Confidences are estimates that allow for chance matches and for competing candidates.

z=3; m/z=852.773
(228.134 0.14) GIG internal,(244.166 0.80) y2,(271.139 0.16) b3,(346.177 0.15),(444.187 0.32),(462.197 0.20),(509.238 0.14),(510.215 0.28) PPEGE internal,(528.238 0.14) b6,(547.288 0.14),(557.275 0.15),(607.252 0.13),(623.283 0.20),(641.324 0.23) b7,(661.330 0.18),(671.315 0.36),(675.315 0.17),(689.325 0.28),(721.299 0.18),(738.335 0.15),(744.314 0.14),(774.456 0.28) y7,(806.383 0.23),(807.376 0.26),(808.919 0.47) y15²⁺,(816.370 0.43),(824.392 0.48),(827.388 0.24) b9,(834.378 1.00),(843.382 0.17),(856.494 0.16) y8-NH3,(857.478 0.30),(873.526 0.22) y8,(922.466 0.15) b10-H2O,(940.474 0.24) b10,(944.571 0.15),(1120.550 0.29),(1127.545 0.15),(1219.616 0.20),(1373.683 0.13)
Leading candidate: AAQEAGIGELPPEGEYAVGNIFVPK
Confidence in the match: 0.90
Modified residues: none
Backbone bonds with an ion: 8 of 24
Protein match: glutamate synthase (ferredoxin) (GOGAT, D8LCE1)
Location: 141-165
Taxon: Ectocarpus siliculosus
Neutral mass: 2555.297 Da

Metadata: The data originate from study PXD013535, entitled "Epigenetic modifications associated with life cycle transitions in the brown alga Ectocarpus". The sample was prepared from Ectocarpus siliculosus. Conditions of this sample: strain: Ec32; material: histones from isolated nuclei; extract: acid-extracted histones, SDS-PAGE gel band, protease digest. Digestion was done with trypsin. The measurements used Q Exactive HF-X as the mass spectrometer and HCD for fragmentation.